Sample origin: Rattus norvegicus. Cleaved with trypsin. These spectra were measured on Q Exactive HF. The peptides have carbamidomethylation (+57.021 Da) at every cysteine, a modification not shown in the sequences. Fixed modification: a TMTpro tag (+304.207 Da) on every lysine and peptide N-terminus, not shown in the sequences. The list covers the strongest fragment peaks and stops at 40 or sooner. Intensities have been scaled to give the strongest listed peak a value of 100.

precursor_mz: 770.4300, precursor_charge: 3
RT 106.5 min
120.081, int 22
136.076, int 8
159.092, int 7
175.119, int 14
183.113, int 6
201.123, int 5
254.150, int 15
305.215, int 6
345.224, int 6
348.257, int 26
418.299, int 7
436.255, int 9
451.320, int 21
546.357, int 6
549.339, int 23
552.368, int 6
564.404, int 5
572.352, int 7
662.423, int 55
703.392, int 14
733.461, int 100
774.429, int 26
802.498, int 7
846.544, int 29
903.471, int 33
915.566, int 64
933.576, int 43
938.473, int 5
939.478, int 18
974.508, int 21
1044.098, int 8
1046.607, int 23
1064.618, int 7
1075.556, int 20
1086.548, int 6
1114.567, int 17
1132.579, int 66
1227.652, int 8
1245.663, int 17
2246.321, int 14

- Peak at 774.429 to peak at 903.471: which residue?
  gap=129.042; residue=glutamate (E); residue mass=129.043

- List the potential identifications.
  MLLAISMIGTAEAMNLGIR - secure, 99%

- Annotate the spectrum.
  {"175.119": "y1+", "345.224": "y3+", "572.352": "y5+", "703.392": "y6+", "774.429": "y7+", "903.471": "y8+", "974.508": "y9+", "1075.556": "y10+", "1132.579": "y11+", "1245.663": "y12+", "436.255": "b1+", "549.339": "b2+", "662.423": "b3+", "733.461": "b4+", "846.544": "b5+", "933.576": "b6+", "1064.618": "b7+", "1114.567": "y11-H2O+", "1227.652": "y12-H2O+", "915.566": "b6-H2O+", "1046.607": "b7-H2O+", "183.113": "internal IS-H2O", "201.123": "internal IS", "305.215": "whole tag"}